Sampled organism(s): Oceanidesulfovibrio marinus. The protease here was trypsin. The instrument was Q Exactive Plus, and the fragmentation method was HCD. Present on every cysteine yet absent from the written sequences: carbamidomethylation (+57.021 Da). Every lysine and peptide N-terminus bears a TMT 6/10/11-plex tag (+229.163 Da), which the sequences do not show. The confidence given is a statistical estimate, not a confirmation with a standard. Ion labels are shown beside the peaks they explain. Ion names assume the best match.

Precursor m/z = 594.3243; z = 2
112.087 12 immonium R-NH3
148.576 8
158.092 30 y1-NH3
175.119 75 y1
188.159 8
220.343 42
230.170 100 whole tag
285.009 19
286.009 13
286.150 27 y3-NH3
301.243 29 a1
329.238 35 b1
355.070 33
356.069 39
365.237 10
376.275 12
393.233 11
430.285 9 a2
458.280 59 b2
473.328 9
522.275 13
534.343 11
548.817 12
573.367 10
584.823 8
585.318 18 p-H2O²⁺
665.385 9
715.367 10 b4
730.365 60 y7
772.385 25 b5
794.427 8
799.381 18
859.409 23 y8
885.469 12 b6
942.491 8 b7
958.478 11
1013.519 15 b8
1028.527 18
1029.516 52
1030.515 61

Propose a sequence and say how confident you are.
VEPCGLGAR - high

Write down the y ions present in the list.
y1, y7 and y8.

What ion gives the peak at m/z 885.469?
Ion b6 is the peak at m/z 885.469: the first 6 residues (VEPCGL), charge 1+.

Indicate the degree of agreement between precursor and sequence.
The calculated m/z comes out at 594.3238, for an error of +0.8 ppm.